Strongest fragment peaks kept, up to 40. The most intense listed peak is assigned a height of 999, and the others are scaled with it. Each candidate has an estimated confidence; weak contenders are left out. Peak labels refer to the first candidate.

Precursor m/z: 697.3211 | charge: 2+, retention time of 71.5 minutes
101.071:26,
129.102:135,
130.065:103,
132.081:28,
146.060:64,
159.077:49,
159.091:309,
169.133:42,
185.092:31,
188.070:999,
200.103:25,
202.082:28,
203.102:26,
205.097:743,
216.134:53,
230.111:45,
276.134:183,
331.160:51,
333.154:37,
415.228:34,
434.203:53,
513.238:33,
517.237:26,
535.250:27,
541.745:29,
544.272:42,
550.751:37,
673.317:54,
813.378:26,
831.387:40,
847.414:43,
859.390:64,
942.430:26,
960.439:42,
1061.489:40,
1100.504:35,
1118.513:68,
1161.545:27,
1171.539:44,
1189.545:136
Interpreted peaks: immonium Q at 101.071, internal-TG at 159.077, immonium W at 159.091, internal-TT-H2O at 185.092, internal-AQ at 200.103, internal-TT at 203.102, y1 at 205.097, b2 at 216.134, internal-TGA at 230.111, y2 at 276.134, internal-TTGA at 331.160, y3 at 333.154, b4 at 415.228, y4 at 434.203, y5-H2O at 517.237, y5 at 535.250, b5 at 544.272, b10-H2O^2+ at 550.751, b6 at 673.317, b7 at 859.390, b8-H2O at 942.430, b8 at 960.439, b9 at 1061.489, b10-H2O at 1100.504, b10 at 1118.513, a11 at 1161.545, b11-H2O at 1171.539, b11 at 1189.545
First choice: SKAQEEWTTGAW, firm, 99%
Modifications: none
Molecular formula: C62H88N16O21
Monoisotopic mass: 1392.6310 Da
Precursor error: -2.4 ppm
Bond coverage: 9 of 11
Source protein: Secretory carrier-associated membrane protein 5 (SCAMP5, Q8TAC9)
Taxon: Homo sapiens
Neutral mass: 1392.628 Da

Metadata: Sampled organism(s): Homo sapiens. Conditions of this sample: material: prefrontal cortex, sarkosyl-insoluble filament extract; clinical group: FTLD-TDP type C; extract: sarkosyl-insoluble, chymotrypsin digest; fraction: 2. The digestion used chymotrypsin. Instrument: Q Exactive Plus (fragmentation by HCD).